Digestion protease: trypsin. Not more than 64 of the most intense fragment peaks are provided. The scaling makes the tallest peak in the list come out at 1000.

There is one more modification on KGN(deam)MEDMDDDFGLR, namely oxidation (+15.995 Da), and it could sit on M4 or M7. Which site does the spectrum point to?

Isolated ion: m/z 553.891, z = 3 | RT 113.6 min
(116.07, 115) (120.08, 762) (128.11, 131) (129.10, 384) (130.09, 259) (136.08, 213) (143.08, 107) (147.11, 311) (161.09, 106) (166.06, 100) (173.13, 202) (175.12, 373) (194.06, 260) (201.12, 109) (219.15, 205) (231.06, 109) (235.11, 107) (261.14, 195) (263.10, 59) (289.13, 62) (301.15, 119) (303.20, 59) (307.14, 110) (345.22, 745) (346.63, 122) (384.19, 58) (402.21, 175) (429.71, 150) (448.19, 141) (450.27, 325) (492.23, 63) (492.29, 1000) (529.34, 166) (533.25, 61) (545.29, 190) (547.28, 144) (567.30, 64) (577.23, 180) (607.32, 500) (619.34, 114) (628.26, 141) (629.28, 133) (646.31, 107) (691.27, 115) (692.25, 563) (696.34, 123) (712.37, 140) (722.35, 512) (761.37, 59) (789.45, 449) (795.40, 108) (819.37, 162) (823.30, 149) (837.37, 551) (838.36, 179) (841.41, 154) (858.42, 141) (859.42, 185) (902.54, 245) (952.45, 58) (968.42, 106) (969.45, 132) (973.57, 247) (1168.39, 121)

The modified site is M4, giving KGN(deam)M(ox)EDMDDDFGLR. Ion(s) b(4) at 448.19, b(5) at 577.23 and b(6) at 692.25: match for M4, no match for M7.

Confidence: firm
What each peak is:
y(4): 492.29
F immonium: 120.08
y(3): 345.22
b(6): 692.25
y(7): 837.37
y(6): 722.35
y(5): 607.32
y(1): 175.12
b(5): 577.23
y(7)-18: 819.37
b(7): 823.30
b(6)-64: 628.26
b(4): 448.19
b(6)^2+: 346.63
b(10): 1168.39
b(3): 301.15
int. DD: 231.06
int. DF-28: 235.11
y(8): 968.42
int. DF: 263.10
b(4)-64: 384.19